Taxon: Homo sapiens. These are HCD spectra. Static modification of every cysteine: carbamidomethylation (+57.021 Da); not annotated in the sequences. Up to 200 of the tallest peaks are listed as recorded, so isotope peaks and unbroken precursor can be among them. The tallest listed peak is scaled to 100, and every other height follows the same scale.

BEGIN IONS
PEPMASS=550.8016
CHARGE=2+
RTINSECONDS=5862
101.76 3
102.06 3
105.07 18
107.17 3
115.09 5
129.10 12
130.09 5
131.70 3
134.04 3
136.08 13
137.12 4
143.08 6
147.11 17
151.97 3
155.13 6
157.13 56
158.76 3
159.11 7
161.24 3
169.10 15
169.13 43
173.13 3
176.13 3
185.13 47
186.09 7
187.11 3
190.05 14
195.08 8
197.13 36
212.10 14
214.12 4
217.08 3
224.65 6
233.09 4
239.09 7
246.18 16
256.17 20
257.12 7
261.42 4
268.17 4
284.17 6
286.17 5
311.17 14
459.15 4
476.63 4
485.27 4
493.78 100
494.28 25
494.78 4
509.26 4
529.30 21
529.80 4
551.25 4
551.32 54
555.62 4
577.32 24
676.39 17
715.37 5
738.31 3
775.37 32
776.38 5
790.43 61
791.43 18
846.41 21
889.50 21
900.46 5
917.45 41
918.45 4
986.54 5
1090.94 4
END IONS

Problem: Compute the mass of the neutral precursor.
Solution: (m/z − 1.00728) × 2 = 1099.589 Da.

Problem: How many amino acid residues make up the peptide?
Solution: Its length is 10 residues.

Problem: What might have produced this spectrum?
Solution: [Carbamyl]-APVNVTTEVK
ID confidence: 99%

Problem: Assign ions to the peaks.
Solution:
493.78 y9++
790.43 y7
494.28 y9++ isotope
577.32 y5
889.50 y8
791.43 y7 isotope
676.39 y6
147.11 y1
246.18 y2
311.17 b3
212.10 b2
129.10 y1-H2O
130.09 y1-NH3
986.54 y9
494.78 y9++ 2nd isotope
485.27 y9-NH3++
102.06 imm(E)

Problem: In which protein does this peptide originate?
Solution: Elongation factor 1-alpha 1 (EEF1A1, P68104), residues 281 to 290 (other genes whose proteins hold it: 1).

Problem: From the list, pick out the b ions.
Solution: b2 and b3.

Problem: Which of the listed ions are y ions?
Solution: y1, y2, y5, y6, y7, y8 and y9.

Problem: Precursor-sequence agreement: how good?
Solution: Theoretical m/z = 550.8009, thus error = +1.2 ppm.